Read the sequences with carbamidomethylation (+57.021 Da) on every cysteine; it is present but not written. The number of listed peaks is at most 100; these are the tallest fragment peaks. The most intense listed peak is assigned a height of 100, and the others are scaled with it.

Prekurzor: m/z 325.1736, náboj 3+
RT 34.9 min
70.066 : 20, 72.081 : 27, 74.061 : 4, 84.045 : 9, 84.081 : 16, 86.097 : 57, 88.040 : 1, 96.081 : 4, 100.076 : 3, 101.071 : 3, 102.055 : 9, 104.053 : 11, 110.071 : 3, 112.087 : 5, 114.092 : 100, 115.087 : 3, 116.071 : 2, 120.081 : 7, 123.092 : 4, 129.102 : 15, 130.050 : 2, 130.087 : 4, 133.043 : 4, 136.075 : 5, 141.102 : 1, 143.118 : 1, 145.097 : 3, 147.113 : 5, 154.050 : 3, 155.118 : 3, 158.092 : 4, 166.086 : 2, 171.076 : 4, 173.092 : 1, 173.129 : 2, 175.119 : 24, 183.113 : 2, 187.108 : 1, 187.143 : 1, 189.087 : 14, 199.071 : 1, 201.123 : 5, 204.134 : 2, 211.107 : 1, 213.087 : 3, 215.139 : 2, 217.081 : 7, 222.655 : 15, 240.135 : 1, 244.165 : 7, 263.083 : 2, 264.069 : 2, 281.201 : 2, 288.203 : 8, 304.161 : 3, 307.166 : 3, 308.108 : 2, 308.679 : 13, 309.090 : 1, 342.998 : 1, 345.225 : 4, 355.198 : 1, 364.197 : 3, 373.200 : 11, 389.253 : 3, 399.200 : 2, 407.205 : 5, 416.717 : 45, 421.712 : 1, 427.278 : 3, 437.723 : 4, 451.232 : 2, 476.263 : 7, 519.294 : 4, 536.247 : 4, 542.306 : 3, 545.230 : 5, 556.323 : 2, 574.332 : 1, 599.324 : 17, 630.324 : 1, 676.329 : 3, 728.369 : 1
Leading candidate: [Acetyl]-VSEGDRLR (confidence 0.90)
Modified residues: acetylation on the N-terminus
Precursor mass error: +0.1 ppm
Protein: Myosin-10 (Myh10, Q61879)
Residues: 1268-1275
Species: Mus musculus
Order taken from the database: G4-D5
Assignments:
V immonium 72.081
E-H2O immonium 84.045
L/I immonium 86.097
D immonium 88.040
E immonium 102.055
R-NH3 immonium 112.087
a1 114.092
y1-NH3 158.092
y1 175.119
internal-SE-CO 189.087
internal-SE-H2O 199.071
a2 201.123
b2-H2O 211.107
internal-SE 217.081
y3 2+ 222.655
y2 288.203
y5 2+ 308.679
y6-H2O 2+ 364.197
y6 2+ 373.200
y7 2+ 416.717
y3-NH3 427.278
y4-NH3 542.306
y5-NH3 599.324
y6-NH3 728.369

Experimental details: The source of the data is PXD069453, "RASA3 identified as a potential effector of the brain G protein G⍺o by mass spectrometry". Derived from Mus musculus. Sample details: material: whole brain lysate immunoprecipitate; treatment: control IgG IP; extract: gel plug in-gel tryptic digest. Digestion: trypsin. These spectra were measured on Q Exactive Plus.